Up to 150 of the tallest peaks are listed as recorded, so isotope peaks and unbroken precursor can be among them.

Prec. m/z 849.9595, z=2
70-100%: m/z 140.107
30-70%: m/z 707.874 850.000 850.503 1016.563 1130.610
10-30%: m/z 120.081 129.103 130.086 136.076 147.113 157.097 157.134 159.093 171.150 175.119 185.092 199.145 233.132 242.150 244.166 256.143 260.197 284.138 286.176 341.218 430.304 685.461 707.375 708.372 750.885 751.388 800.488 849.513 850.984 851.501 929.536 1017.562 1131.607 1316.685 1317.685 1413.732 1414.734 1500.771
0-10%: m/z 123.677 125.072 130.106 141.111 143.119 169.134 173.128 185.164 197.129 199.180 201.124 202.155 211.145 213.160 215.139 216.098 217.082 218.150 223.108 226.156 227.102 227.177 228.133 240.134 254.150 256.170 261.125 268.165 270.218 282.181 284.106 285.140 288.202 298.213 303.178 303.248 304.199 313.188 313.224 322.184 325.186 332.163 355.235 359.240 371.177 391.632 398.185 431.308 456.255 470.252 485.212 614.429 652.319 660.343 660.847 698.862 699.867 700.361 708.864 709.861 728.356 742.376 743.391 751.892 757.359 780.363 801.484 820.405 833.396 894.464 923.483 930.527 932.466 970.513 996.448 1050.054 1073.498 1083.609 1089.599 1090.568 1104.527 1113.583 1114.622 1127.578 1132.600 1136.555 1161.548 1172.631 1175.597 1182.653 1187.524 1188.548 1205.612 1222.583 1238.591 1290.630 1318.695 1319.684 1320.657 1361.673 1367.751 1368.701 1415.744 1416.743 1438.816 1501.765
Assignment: VVSPWNSEDAK[Propionyl]GLIK [very likely, 90%]
PTMs: propionylation on K11
Formula: C77H123N19O24
Share of listed intensity explained: 40%
Bond coverage: 12 of 14
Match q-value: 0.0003
From protein: Pyruvate dehydrogenase E1 component subunit beta, mitochondrial (PDHB, P11177)
Taxon: Homo sapiens
Residues the ladder does not order: G12-L13
Peak identities:
m/z 147.113: y1+
m/z 260.197: y2+
m/z 430.304: y4+
m/z 614.429: y5+
m/z 685.461: y6+
m/z 800.488: y7+
m/z 929.536: y8+
m/z 1016.563: y9+
m/z 1130.610: y10+
m/z 1316.685: y11+
m/z 1413.732: y12+
m/z 707.375: y12++
m/z 1500.771: y13+
m/z 750.885: y13++
m/z 199.145: b2+
m/z 286.176: b3+
m/z 129.103: y1-H2O+
m/z 130.086: y1-NH3+
m/z 1113.583: y10-NH3+
m/z 698.862: y12-NH3++
m/z 742.376: y13-NH3++
m/z 268.165: b3-H2O+
m/z 996.448: b9-H2O+
m/z 171.150: a2+
m/z 313.188: internal AK[Propionyl]G
m/z 355.235: internal K[Propionyl]GL
m/z 398.185: internal PWN
m/z 485.212: internal SPWN
m/z 159.093: imm. W
m/z 130.106: y1-H2O+ 13C
m/z 431.308: y4+ 13C
m/z 707.874: y12++ 13C
m/z 708.372: y12++ 13C2
m/z 751.388: y13++ 13C
m/z 751.892: y13++ 13C2
m/z 801.484: y7+ 13C
m/z 1017.562: y9+ 13C
m/z 1131.607: y10+ 13C
m/z 1317.685: y11+ 13C
m/z 1318.695: y11+ 13C2
m/z 1414.734: y12+ 13C
m/z 1415.744: y12+ 13C2
m/z 1416.743: y12+ 13C3
m/z 1501.765: y13+ 13C

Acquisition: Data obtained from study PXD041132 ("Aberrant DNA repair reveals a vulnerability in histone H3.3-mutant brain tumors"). The sample comes from Homo sapiens. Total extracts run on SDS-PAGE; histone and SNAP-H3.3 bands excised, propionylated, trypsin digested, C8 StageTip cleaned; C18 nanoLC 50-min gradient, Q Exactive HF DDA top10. Sample details: strain: U2OS; material: cells (histone gel bands from total extract). Proteolysis: trypsin. MS2 spectra: HCD, acquired on Q Exactive HF.